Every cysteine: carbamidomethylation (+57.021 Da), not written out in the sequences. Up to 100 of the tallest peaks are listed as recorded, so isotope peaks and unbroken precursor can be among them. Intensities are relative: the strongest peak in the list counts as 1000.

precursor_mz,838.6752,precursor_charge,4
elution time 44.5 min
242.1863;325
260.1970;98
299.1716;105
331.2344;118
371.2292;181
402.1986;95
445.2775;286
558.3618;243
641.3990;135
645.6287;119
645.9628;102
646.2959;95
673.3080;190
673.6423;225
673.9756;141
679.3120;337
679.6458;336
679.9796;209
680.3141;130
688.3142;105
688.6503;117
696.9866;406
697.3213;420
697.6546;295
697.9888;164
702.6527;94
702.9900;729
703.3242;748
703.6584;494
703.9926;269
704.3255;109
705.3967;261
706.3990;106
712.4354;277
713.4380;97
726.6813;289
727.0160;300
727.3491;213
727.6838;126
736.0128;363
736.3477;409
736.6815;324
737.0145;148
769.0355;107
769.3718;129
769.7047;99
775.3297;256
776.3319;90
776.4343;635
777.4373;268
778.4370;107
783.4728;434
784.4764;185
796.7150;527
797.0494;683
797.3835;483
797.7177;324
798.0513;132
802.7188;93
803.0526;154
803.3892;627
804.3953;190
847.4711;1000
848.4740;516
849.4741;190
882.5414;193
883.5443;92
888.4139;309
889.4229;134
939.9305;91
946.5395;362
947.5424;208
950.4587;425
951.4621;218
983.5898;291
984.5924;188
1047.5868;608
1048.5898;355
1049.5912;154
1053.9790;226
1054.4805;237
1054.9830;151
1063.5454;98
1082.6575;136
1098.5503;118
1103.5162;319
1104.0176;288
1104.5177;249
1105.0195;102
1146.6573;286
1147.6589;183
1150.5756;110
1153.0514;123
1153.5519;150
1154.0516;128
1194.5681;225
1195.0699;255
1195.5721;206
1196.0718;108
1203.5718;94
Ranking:
#1 LKEECDIPIFHDDQHGTAVVTVAAM[Oxidation]INALK (prob. 99%)
Formula: C146H235N39O47S2
Precursor error: +2.3 ppm
Intensity explained: 71%
Bonds covered: 18 of 29
Organism: Acetivibrio thermocellus
Residues whose order the peaks leave open: L1-K2, E4-D6, P8-I9, F10-G16, L29-K30
Explained peaks: 242.1863 -> b2+ | 260.1970 -> y2+ | 299.1716 -> int(INA) | 331.2344 -> y3+ | 371.2292 -> b3+ | 445.2775 -> y4+ | 558.3618 -> y5+ | 641.3990 -> y6-CH4SO+ | 645.6287 -> b16+++ | 645.9628 -> b16+++ iso1 | 646.2959 -> b16+++ iso2 | 679.3120 -> b17+++ | 679.6458 -> b17+++ iso1 | 679.9796 -> b17+++ iso2 | 680.3141 -> b17+++ iso3 | 702.9900 -> b18+++ | 703.3242 -> b18+++ iso1 | 703.6584 -> b18+++ iso2 | 703.9926 -> b18+++ iso3 | 705.3967 -> y6+ | 706.3990 -> y6+ iso1 | 712.4354 -> y7-CH4SO+ | 713.4380 -> y7-CH4SO+ iso1 | 736.0128 -> b19+++ | 736.3477 -> b19+++ iso1 | 736.6815 -> b19+++ iso2 | 737.0145 -> b19+++ iso3 | 769.0355 -> b20+++ | 769.3718 -> b20+++ iso1 | 769.7047 -> b20+++ iso2 | 775.3297 -> b6+ | 776.3319 -> b6+ iso1 | 776.4343 -> y7+ | 777.4373 -> y7+ iso1 | 778.4370 -> y7+ iso2 | 783.4728 -> y8-CH4SO+ | 784.4764 -> y8-CH4SO+ iso1 | 802.7188 -> b21+++ | 803.0526 -> b21+++ iso1 | 847.4711 -> y8+ | 848.4740 -> y8+ iso1 | 849.4741 -> y8+ iso2 | 882.5414 -> y9-CH4SO+ | 883.5443 -> y9-CH4SO+ iso1 | 888.4139 -> b7+ | 889.4229 -> b7+ iso1 | 946.5395 -> y9+ | 947.5424 -> y9+ iso1 | 983.5898 -> y10-CH4SO+ | 984.5924 -> y10-CH4SO+ iso1 | 1047.5868 -> y10+ | 1048.5898 -> y10+ iso1 | 1049.5912 -> y10+ iso2 | 1053.9790 -> b18++ | 1054.4805 -> b18++ iso1 | 1054.9830 -> b18++ iso2 | 1082.6575 -> y11-CH4SO+ | 1098.5503 -> b9+ | 1103.5162 -> b19++ | 1104.0176 -> b19++ iso1 | 1104.5177 -> b19++ iso2 | 1105.0195 -> b19++ iso3 | 1146.6573 -> y11+ | 1147.6589 -> y11+ iso1 | 1153.0514 -> b20++ | 1153.5519 -> b20++ iso1 | 1154.0516 -> b20++ iso2 | 1194.5681 -> b21-H2O++ | 1195.0699 -> b21-H2O++ iso1 | 1195.5721 -> b21-H2O++ iso2 | 1196.0718 -> b21-H2O++ iso3 | 1203.5718 -> b21++

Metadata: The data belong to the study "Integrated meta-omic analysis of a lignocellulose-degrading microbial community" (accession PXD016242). Experimental condition: organism: SEM1b microbial consortium (Ruminiclostridium thermocellum, Coprothermobacter proteolyticus, Methanothermobacter thermautotrophicus and others); material: cells from culture; medium: spruce cellulose medium; time: 23 h. Digestion: trypsin. How were the spectra acquired? On Q Exactive, using HCD.